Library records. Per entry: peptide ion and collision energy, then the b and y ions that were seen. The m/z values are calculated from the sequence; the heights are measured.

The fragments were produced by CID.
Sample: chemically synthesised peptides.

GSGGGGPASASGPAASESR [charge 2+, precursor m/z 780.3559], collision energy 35
(262.151,130) <y2>
(373.147,30) <b6>
(391.194,60) <y3>
(478.226,450) <y4>
(510.241,10) <y11^2>
(541.237,60) <b8>
(549.263,180) <y5>
(594.286,240) <y13^2>
(620.300,30) <y6>
(622.797,170) <y14^2>
(628.269,100) <b9>
(651.308,90) <y15^2>
(679.818,70) <y16^2>
(699.306,210) <b10>
(708.329,240) <y17^2>
(717.353,370) <y7>
(774.374,440) <y8>
(843.359,90) <b12>
(861.406,999) <y9>
(932.443,829) <y10>
(940.412,10) <b13>
(1011.449,50) <b14>
(1019.475,699) <y11>
(1082.486,190) <b15>
(1090.512,40) <y12>
(1169.518,50) <b16>
(1187.565,320) <y13>
(1244.587,50) <y14>
(1298.561,100) <b17>
(1301.608,10) <y15>
(1385.593,20) <b18>

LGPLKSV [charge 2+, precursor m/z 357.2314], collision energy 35
(118.086,20) <y1>
(171.113,150) <b2>
(205.118,20) <y2>
(272.179,999) <y5^2>
(298.692,30) <b6^2>
(300.689,30) <y6^2>
(333.213,20) <y3>
(381.250,20) <b4>
(446.297,20) <y4>
(509.345,10) <b5>
(543.350,330) <y5>
(596.377,50) <b6>
(600.372,130) <y6>

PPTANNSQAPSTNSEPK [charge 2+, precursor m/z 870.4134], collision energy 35
(244.166,20) <y2>
(296.160,50) <b3>
(367.198,40) <b4>
(373.208,30) <y3>
(430.211,30) <y8^2>
(460.240,90) <y4>
(481.241,150) <b5>
(529.759,20) <y10^2>
(574.283,80) <y5>
(595.283,110) <b6>
(630.297,20) <y12^2>
(675.331,110) <y6>
(682.315,90) <b7>
(687.318,50) <y13^2>
(722.837,40) <y14^2>
(762.363,100) <y7>
(773.361,30) <y15^2>
(810.374,250) <b8>
(821.887,370) <y16^2>
(859.416,999) <y8>
(881.411,390) <b9>
(930.453,350) <y9>
(978.464,20) <b10>
(1058.511,120) <y10>
(1065.496,50) <b11>
(1145.543,250) <y11>
(1166.544,60) <b12>
(1259.586,100) <y12>
(1280.587,100) <b13>
(1367.619,30) <b14>
(1373.629,140) <y13>
(1444.666,90) <y14>
(1496.661,729) <b15>
(1545.714,60) <y15>
(1593.714,60) <b16>
(1642.767,20) <y16>

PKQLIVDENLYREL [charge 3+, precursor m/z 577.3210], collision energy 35
(209.126,10) <y3^2>
(226.155,90) <b2>
(261.145,80) <y2>
(290.658,70) <y4^2>
(340.229,60) <b6^2>
(347.200,60) <y5^2>
(354.214,40) <b3>
(397.742,509) <b7^2>
(404.222,100) <y6^2>
(417.246,390) <y3>
(462.263,150) <b8^2>
(467.298,450) <b4>
(468.743,200) <y7^2>
(519.285,490) <b9^2>
(526.256,290) <y8^2>
(580.382,120) <b5>
(632.333,80) <y10^2>
(657.359,70) <b11^2>
(679.450,350) <b6>
(688.875,30) <y11^2>
(693.393,440) <y5>
(735.409,549) <b12^2>
(752.904,100) <y12^2>
(794.477,150) <b7>
(799.930,999) <b13^2>
(807.436,579) <y6>
(816.951,30) <y13^2>
(923.520,110) <b8>
(936.479,190) <y7>
(1037.563,120) <b9>
(1051.505,200) <y8>
(1150.647,60) <b10>